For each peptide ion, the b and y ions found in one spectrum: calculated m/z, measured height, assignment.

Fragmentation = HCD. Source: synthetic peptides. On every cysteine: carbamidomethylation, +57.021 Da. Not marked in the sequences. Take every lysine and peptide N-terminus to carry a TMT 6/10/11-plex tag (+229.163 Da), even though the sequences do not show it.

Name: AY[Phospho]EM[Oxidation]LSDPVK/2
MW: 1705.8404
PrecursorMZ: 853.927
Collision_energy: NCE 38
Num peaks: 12
301.21 120 b1
376.28 340 y1
475.34 30 y2
544.24 70 b2
572.40 999 y3
673.28 100 b3
687.42 50 y4
774.46 60 y5
820.32 20 b4
887.54 30 y6
933.40 10 b5
1135.46 50 b7

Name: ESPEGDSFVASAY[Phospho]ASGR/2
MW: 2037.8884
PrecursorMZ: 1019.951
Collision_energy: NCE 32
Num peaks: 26
175.12 290 y1
232.14 130 y2
319.17 120 y3
359.21 849 b1
390.21 190 y4
446.24 849 b2
633.24 100 y5
672.34 360 b4
704.28 120 y6
729.36 110 b5
791.31 330 y7
797.33 80 y15^2
844.39 999 b6
862.35 460 y8
931.42 200 b7
961.41 130 y9
1078.49 230 b8
1108.48 80 y10
1177.56 340 b9
1195.51 699 y11
1248.59 240 b10
1335.63 80 b11
1367.56 260 y13
1406.66 90 b12
1593.66 290 y15
1680.69 220 y16

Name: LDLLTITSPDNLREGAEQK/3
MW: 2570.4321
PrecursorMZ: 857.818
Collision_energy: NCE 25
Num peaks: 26
343.25 160 b1
376.28 120 y1
458.28 440 b2
504.33 170 y2
571.37 120 b3
580.34 40 y8^2
637.36 999 y9^2
684.45 190 b4
743.40 100 y11^2
761.44 90 y5
785.50 100 b5
786.91 100 y12^2
837.44 350 y13^2
841.49 60 b13^2
890.48 80 y6
893.98 140 y14^2
898.58 100 b6
906.01 70 b14^2
944.50 350 y15^2
999.63 80 b7
1001.04 160 y16^2
1034.56 210 b17^2
1057.59 559 y17^2
1086.66 60 b8
1115.10 230 y18^2
1298.74 250 b10

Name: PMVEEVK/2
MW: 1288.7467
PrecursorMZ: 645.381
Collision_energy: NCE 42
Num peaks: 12
327.22 60 b1
376.28 999 y1
458.26 669 b2
475.34 380 y2
557.33 320 b3
604.39 230 y3
686.37 360 b4
733.43 260 y4
815.42 310 b5
832.50 160 y5
914.49 60 b6
963.54 70 y6

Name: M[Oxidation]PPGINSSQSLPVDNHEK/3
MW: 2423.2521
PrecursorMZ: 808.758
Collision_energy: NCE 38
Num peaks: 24
321.69 190 y3^2
376.28 669 y1
377.21 649 b1
378.71 120 y4^2
436.23 250 y5^2
474.26 120 b2
485.76 80 y6^2
505.32 629 y2
534.29 789 y7^2
590.83 110 y8^2
628.33 300 b4
634.35 30 y9^2
642.38 420 y3
741.42 559 b5
756.42 470 y4
855.46 250 b6
871.45 310 y5
942.49 120 b7
970.52 140 y6
1024.53 70 y17^2
1029.52 110 b8
1067.57 999 y7
1244.61 40 b10
1267.68 40 y9

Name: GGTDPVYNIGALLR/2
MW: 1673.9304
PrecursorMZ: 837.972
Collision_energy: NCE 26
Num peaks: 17
175.12 80 y1
287.19 20 b1
344.21 10 b2
401.29 10 y3
445.26 20 b3
529.35 20 y5
560.29 999 b4
756.41 40 b6
919.47 30 b7
1033.52 30 b8
1115.66 779 y10
1146.60 20 b9
1230.68 20 y11
1274.66 20 b11
1387.74 20 b12
1388.75 20 y13
1500.83 40 b13

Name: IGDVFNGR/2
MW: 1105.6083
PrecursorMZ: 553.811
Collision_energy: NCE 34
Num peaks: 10
175.12 285 y1
232.14 71 y2
343.25 285 b1
515.30 999 b3
592.32 785 y5
614.37 357 b4
761.44 143 b5
764.37 214 y7
875.48 71 b6
932.50 71 b7

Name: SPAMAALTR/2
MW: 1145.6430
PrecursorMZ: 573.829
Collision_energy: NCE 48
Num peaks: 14
175.12 999 y1
276.17 240 y2
317.20 579 b1
389.25 80 y3
460.29 70 y4
485.29 569 b3
531.32 80 y5
616.33 589 b4
662.37 60 y6
687.37 440 b5
733.40 50 y7
758.41 180 b6
830.46 150 y8
871.49 10 b7

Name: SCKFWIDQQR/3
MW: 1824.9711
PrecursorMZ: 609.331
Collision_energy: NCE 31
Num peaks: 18
175.12 160 y1
303.18 20 y2
317.20 30 b1
417.75 80 b3^2
431.24 569 y3
491.28 160 b4^2
546.26 50 y4
584.32 260 b5^2
640.86 220 b6^2
659.35 60 y5
675.38 20 y8^2
698.38 999 b7^2
755.40 50 y9^2
762.41 130 b8^2
826.44 150 b9^2
845.43 60 y6
981.56 10 b4
992.49 40 y7

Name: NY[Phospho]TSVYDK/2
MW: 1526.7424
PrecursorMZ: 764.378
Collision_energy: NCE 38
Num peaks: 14
344.21 270 b1
376.28 999 y1
491.30 190 y2
587.24 180 b2
654.37 300 y3
688.29 110 b3
753.43 80 y4
775.32 120 b4
840.47 140 y5
874.39 120 b5
941.51 80 y6
1037.45 80 b6
1152.48 240 b7
1184.54 30 y7

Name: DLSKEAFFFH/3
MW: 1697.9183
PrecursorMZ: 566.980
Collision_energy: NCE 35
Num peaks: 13
156.08 999 y1
303.15 180 y2
345.20 60 b1
450.21 20 y3
451.79 50 b4^2
458.28 20 b2
516.31 200 b5^2
545.31 10 b3
551.83 470 b6^2
625.36 889 b7^2
698.90 629 b8^2
772.43 190 b9^2
1241.65 10 y8

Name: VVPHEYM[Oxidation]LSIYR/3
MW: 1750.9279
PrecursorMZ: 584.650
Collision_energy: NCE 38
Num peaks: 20
175.12 130 y1
329.24 170 b1
331.71 480 b4^2
338.18 40 y2
396.23 480 b5^2
428.31 999 b2
451.27 40 y3
477.77 120 b6^2
525.36 190 b3
538.30 180 y4
551.28 80 b7^2
607.83 10 b8^2
614.29 20 y9^2
651.38 180 y5
662.42 90 b4
662.82 10 y10^2
791.46 40 b5
798.42 60 y6
961.48 50 y7
1090.52 40 y8